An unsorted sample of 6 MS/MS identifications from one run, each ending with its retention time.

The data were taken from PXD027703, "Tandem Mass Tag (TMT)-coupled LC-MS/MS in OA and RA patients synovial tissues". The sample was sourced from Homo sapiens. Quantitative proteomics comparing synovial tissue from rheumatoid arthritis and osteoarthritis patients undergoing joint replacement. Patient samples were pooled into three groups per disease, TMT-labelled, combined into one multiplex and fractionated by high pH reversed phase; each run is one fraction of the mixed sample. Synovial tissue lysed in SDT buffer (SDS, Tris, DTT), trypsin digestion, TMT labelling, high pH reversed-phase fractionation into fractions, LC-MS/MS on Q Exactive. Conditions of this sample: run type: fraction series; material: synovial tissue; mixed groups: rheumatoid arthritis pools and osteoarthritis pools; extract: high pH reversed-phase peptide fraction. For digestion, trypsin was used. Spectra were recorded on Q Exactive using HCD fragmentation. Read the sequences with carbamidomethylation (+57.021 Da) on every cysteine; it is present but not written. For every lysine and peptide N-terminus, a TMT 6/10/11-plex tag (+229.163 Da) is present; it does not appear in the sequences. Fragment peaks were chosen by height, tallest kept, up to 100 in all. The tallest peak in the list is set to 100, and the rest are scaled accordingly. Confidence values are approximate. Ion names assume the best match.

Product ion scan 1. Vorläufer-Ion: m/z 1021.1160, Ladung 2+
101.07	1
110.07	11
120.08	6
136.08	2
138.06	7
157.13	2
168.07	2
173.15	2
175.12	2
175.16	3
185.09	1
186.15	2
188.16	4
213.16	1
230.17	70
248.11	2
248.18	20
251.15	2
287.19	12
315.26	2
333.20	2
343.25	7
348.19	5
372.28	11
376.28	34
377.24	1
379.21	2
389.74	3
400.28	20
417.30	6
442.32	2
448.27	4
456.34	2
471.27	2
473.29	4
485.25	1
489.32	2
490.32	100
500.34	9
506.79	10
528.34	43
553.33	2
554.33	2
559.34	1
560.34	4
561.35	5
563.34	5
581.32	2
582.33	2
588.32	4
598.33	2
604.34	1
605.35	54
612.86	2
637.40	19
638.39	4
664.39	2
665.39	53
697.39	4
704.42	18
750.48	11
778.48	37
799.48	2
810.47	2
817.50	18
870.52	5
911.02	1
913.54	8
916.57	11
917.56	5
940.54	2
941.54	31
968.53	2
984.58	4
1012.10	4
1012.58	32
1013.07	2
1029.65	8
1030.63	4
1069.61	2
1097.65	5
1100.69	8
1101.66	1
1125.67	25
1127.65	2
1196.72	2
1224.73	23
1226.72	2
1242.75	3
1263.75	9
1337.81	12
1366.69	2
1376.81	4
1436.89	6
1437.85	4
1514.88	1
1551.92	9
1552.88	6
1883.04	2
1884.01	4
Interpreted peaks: 376.28 is y1 +K; 490.32 is y2 +N; 605.35 is y3 +N(deam); 704.42 is y4 +V; 817.50 is y5 +L; 916.57 is y6 +V; 1029.65 is y7 +L; 1100.69 is y8 +A; 1263.75 is y9 +Y; 287.19 is b1 +G; 400.28 is b2 +L; 528.34 is b3 +Q; 665.39 is b4 +H; 778.48 is b5 +L; 941.54 is b6 +Y; 1012.58 is b7 +A; 506.79 is b7^2+; 1125.67 is b8 +L; 563.34 is b8^2+; 1224.73 is b9 +V; 1337.81 is b10 +L; 1436.89 is b11 +V; 1551.92 is b12 +N(deam); 473.29 is y2-17; 588.32 is y3-17; 554.33 is b8-18^2+; 372.28 is a2; 500.34 is a3; 637.40 is a4; 750.48 is a5; 913.54 is a6; 984.58 is a7; 213.16 is int. LV; 251.15 is int. HL; 348.19 is int. LYA; 379.21 is int. LQH; 485.25 is int. HLYA; 101.07 is Q immonium; 110.07 is H immonium; 136.08 is Y immonium; 230.17 is cleaved tag
Top candidate: GLQHLYALVLVN(deam)NK (very high)
Recorded at 45.1 min

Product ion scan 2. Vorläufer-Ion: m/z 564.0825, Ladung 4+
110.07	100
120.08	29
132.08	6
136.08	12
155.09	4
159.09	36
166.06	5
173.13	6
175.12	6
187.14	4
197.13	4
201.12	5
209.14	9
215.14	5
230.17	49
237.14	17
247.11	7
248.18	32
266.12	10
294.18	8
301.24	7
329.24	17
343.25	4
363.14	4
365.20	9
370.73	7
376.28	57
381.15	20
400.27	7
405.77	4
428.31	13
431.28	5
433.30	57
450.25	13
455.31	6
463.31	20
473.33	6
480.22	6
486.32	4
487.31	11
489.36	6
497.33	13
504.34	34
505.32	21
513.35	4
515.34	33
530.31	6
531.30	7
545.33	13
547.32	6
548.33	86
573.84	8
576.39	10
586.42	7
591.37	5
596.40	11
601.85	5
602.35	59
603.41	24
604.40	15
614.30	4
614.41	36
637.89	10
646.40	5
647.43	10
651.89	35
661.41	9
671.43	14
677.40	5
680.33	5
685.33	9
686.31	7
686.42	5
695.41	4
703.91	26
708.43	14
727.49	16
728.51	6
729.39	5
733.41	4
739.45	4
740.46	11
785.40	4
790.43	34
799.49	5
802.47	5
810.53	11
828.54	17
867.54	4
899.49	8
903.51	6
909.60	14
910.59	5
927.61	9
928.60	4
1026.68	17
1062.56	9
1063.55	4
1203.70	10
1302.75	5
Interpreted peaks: 376.28 is y1 +K; 433.30 is y2 +G; 548.33 is y3 +N(deam); 661.41 is y4 +L; 329.24 is b1 +V; 428.31 is b2 +V; 515.34 is b3 +S; 614.41 is b4 +V; 727.49 is b5 +L; 828.54 is b6 +T; 927.61 is b7 +V; 1026.68 is b8 +V; 646.40 is b10^2+ +HQ; 703.91 is b11^2+ +D; 530.31 is y3-18; 531.30 is y3-17; 497.33 is b3-18; 596.40 is b4-18; 810.53 is b6-18; 909.60 is b7-18; 637.89 is b10-17^2+; 695.41 is b11-17^2+; 301.24 is a1; 173.13 is int. TV-28; 187.14 is int. LT-28; 197.13 is int. LT-18; 201.12 is int. TV; 209.14 is int. VH-28; 215.14 is int. LT; 237.14 is int. VH; 266.12 is int. HQ; 365.20 is int. VHQ; 381.15 is int. HQD; 480.22 is int. VHQD; 110.07 is H immonium; 159.09 is W immonium; 230.17 is cleaved tag
Top candidate: VVSVLTVVHQDWLN(deam)GK (very high)
Recorded at 51.6 min

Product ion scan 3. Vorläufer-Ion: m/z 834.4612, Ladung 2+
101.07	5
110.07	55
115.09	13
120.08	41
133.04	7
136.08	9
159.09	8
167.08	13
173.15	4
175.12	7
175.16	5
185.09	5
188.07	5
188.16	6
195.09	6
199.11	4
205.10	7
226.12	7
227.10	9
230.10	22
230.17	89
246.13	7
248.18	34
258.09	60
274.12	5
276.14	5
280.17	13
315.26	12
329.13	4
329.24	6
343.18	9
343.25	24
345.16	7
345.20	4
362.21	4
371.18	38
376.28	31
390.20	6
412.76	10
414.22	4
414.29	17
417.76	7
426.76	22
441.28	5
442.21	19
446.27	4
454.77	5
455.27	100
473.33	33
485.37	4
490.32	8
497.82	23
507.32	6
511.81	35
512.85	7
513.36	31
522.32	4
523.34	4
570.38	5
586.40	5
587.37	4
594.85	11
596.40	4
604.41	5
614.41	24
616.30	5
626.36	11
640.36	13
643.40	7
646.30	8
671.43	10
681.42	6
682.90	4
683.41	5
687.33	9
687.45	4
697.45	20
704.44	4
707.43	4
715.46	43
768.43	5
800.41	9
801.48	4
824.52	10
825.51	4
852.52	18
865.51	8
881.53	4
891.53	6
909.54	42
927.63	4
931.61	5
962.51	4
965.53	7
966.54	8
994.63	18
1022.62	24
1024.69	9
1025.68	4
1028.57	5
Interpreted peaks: 205.10 is y1 +W; 276.14 is y2 +A; 646.30 is y5 +PCL; 343.25 is b1 +L; 414.29 is b2 +A; 513.36 is b3 +V; 614.41 is b4 +T; 715.46 is b5 +T; 852.52 is b6 +H; 426.76 is b6^2+; 909.54 is b7 +G; 455.27 is b7^2+; 1022.62 is b8 +L; 511.81 is b8^2+; 640.36 is b10^2+ +PC; 596.40 is b4-18; 697.45 is b5-18; 417.76 is b6-18^2+; 891.53 is b7-18; 446.27 is b7-18^2+; 315.26 is a1; 485.37 is a3; 824.52 is a6; 994.63 is a8; 345.16 is int. CLA; 371.18 is int. LPC; 442.21 is int. PCLA; 110.07 is H immonium; 133.04 is C(cam) immonium; 159.09 is W immonium; 230.17 is cleaved tag
Top candidate: LAVTTHGLPCLAW (very high)
Recorded at 48.1 min

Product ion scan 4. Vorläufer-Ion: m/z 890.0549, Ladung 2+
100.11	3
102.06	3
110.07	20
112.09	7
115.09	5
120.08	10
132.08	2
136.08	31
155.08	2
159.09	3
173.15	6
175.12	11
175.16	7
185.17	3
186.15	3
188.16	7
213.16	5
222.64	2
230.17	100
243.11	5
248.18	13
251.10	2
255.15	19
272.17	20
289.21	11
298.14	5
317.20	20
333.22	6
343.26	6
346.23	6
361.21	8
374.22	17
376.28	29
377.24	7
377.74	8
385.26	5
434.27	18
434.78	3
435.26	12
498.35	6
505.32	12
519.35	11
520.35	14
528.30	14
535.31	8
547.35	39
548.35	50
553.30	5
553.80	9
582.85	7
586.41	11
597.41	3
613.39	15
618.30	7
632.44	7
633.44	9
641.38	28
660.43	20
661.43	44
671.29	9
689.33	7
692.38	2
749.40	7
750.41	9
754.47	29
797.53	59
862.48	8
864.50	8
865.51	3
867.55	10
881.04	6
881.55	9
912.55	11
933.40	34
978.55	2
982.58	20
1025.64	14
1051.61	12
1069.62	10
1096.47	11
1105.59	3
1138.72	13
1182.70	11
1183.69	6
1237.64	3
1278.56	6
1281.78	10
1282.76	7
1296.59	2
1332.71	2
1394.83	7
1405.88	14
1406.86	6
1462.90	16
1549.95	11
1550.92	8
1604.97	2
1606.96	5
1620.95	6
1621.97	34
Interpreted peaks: 175.12 is y1 +R; 272.17 is y2 +P; 385.26 is y3 +L; 498.35 is y4 +L; 597.41 is y5 +V; 797.53 is y7 +SL; 912.55 is y8 +D; 1025.64 is y9 +I; 1138.72 is y10 +L; 1405.88 is y13 +PGL; 1462.90 is y14 +G; 317.20 is b1 +S; 374.22 is b2 +G; 528.30 is b4 +PG; 641.38 is b5 +L; 754.47 is b6 +L; 867.55 is b7 +I; 982.58 is b8 +D; 1069.62 is b9 +S; 1182.70 is b10 +L; 1281.78 is b11 +V; 255.15 is y2-17; 1051.61 is b9-18; 289.21 is a1; 346.23 is a2; 613.39 is a5; 881.04 is precursor-18^2+; 881.55 is precursor-17^2+; 112.09 is R-17 immonium; 230.17 is cleaved tag
Top candidate: SGPGLLIDSLVLLPR (very high)
Recorded at 56.0 min

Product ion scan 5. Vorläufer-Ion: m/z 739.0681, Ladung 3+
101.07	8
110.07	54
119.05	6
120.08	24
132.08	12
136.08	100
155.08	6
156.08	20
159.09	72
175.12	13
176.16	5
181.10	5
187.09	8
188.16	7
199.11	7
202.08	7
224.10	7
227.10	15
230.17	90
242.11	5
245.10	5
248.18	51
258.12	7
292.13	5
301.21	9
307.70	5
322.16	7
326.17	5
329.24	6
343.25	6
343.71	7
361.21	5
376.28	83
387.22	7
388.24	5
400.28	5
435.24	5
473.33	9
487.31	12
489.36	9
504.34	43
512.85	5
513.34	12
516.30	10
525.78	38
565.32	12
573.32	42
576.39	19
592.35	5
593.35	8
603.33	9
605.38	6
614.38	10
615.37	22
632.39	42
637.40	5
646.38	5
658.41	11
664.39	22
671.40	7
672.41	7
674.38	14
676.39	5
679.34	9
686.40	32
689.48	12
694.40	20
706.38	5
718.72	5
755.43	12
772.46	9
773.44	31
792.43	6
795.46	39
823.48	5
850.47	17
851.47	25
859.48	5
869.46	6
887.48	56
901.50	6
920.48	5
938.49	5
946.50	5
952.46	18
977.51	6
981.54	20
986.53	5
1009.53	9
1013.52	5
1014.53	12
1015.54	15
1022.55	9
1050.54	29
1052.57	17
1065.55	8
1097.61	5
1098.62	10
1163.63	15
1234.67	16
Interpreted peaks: 376.28 is y1 +K; 504.34 is y2 +Q; 632.39 is y3 +Q; 795.46 is y4 +Y; 981.54 is y5 +W; 1052.57 is y6 +A; 301.21 is b1 +A; 388.24 is b2 +S; 516.30 is b3 +Q; 573.32 is b4 +G; 686.40 is b5 +I; 773.44 is b6 +S; 887.48 is b7 +N; 1050.54 is b8 +Y; 1163.63 is b9 +L; 1234.67 is b10 +A; 487.31 is y2-17; 614.38 is y3-18; 615.37 is y3-17; 755.43 is b6-18; 869.46 is b7-18; 658.41 is a5; 859.48 is a7; 1022.55 is a8; 202.08 is int. SN; 258.12 is int. AW; 292.13 is int. YQ; 101.07 is Q immonium; 136.08 is Y immonium; 159.09 is W immonium; 230.17 is cleaved tag
Top candidate: ASQGISNYLAWYQQK (very high)
Recorded at 43.1 min

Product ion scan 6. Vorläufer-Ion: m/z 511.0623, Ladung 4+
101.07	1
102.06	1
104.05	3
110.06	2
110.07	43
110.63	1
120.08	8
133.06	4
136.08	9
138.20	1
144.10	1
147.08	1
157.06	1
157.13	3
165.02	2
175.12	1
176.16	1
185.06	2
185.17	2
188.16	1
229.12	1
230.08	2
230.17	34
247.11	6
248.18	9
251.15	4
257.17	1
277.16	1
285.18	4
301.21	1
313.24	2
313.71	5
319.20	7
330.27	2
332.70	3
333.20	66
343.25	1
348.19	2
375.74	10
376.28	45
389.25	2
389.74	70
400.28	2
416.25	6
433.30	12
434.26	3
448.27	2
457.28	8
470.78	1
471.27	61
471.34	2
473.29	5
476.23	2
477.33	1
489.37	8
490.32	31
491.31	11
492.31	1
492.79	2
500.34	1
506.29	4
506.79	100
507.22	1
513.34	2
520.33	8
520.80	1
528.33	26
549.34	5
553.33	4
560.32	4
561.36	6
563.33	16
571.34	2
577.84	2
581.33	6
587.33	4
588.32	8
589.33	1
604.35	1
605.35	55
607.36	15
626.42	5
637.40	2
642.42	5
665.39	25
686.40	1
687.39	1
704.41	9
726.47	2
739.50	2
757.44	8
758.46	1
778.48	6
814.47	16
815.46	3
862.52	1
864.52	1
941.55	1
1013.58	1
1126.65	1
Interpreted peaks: 376.28 is y1 +K; 490.32 is y2 +N; 605.35 is y3 +N(deam); 704.41 is y4 +V; 400.28 is b2 +GL; 528.33 is b3 +Q; 665.39 is b4 +H; 333.20 is b4^2+; 778.48 is b5 +L; 389.74 is b5^2+; 941.55 is b6 +Y; 471.27 is b6^2+; 506.79 is b7^2+ +A; 563.33 is b8^2+ +L; 473.29 is y2-17; 587.33 is y3-18; 588.32 is y3-17; 686.40 is y4-18; 687.39 is y4-17; 500.34 is a3; 637.40 is a4; 230.08 is int. N(deam)N; 251.15 is int. HL; 277.16 is int. LY; 348.19 is int. LYA; 101.07 is Q immonium; 110.07 is H immonium; 136.08 is Y immonium; 230.17 is cleaved tag
Top candidate: GLQHLYALVLVN(deam)NK (high); or GLQHLYALVLVNN(deam)K (very low)
Recorded at 45.2 min